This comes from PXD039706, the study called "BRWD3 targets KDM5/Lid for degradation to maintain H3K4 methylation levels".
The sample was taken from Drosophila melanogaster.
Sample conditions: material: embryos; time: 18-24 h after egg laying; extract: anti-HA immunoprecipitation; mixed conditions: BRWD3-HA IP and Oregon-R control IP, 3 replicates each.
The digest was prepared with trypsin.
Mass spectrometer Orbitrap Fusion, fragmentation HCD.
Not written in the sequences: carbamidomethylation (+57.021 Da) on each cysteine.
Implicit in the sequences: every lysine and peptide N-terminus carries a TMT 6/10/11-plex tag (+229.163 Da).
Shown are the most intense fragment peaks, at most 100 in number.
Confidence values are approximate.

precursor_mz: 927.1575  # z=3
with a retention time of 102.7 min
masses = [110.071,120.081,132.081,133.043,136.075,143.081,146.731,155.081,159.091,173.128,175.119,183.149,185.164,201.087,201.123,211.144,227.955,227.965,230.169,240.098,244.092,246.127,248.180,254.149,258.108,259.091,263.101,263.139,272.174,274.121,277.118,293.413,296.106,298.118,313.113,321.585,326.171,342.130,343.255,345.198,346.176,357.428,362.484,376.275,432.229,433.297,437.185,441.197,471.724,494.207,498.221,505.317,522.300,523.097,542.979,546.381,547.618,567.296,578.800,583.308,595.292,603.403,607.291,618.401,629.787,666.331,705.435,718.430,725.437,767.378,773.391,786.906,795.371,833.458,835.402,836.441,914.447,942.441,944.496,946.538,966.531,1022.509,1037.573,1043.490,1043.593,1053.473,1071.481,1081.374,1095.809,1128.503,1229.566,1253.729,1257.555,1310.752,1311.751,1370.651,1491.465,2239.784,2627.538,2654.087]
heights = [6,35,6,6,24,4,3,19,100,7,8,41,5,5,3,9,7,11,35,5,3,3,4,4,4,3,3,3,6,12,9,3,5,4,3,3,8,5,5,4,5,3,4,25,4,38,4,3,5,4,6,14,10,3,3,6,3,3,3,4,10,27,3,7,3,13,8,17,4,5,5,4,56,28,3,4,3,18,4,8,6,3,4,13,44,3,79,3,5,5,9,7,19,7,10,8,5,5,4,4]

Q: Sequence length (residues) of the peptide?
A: Number of residues: 21.

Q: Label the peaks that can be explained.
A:
376.28	y1
433.30	y2
546.38	y3
603.40	y4
718.43	y5
833.46	y6
946.54	y7
1043.59	y8
522.30	y8(2+)
1253.73	y10
1310.75	y11
345.20	b1
432.23	b2
595.29	b3
666.33	b4
795.37	b5
942.44	b6
1071.48	b7
1257.56	b8
1370.65	b9
1053.47	b7-H2O
567.30	a3
767.38	a5
914.45	a6
1043.49	a7
1229.57	a8
155.08	internal GP
183.15	internal PI-CO
201.09	internal AE
211.14	internal PI
254.15	internal VGP
277.12	internal EF
326.17	internal PID
441.20	internal PIDD
498.22	internal PIDDG
120.08	immonium F
136.08	immonium Y
159.09	immonium W
230.17	tag ion
1311.75	y11 isotope

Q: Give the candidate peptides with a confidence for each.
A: DSYAEFEWLVGPIPIDDGIGK 99%

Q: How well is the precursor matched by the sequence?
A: Calculated m/z 927.1580 implies an error of -0.5 ppm.

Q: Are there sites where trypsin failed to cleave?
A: Zero missed sites.

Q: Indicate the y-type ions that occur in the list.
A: y1, y2, y3, y4, y5, y6, y7, y8, y10 and y11.

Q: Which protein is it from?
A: Alpha-mannosidase (LManII, Q8IPB7), residues 703 to 723.